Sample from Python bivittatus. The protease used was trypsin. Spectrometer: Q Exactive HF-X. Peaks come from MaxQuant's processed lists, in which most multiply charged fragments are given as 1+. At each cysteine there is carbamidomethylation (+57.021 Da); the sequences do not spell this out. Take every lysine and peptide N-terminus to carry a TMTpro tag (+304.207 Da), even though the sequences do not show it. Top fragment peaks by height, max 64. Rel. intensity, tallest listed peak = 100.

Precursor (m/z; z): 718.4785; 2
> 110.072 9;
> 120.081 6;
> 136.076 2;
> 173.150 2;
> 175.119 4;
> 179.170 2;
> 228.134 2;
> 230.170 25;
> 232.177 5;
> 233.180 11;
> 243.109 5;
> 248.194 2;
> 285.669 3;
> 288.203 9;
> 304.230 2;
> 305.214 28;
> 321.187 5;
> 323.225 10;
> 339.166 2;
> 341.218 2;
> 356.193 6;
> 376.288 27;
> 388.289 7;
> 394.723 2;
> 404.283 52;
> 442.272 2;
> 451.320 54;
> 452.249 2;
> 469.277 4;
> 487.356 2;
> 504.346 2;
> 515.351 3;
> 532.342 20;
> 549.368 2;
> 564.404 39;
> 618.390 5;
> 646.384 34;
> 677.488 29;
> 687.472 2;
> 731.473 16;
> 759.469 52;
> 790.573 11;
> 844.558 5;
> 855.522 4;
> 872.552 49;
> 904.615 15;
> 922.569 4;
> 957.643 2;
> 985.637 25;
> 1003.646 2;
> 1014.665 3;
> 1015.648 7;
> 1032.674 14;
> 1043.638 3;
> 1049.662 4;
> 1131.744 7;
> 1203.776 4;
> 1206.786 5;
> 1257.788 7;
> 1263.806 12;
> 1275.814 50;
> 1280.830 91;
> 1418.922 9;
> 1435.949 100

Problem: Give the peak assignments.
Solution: 451.320 y1+; 564.404 y2+; 677.488 y3+; 790.573 y4+; 904.615 y5+; 1032.674 y6+; 404.283 b1+; 532.342 b2+; 646.384 b3+; 759.469 b4+; 872.552 b5+; 985.637 b6+; 1015.648 y6-NH3+; 855.522 b5-NH3+; 376.288 a1+; 504.346 a2+; 618.390 a3+; 731.473 a4+; 844.558 a5+; 957.643 a6+; 1435.949 precursor+; 228.134 NL internal; 243.109 QN internal; 341.218 NLL internal; 356.193 QNL internal; 469.277 QNLL internal; 305.214 intact tag

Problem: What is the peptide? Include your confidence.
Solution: VQNLLLK
P(correct): 0.99

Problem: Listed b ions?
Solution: b1, b2, b3, b4, b5 and b6.

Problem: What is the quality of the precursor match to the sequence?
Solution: Error in ppm: +0.4 (calculated m/z 718.4782).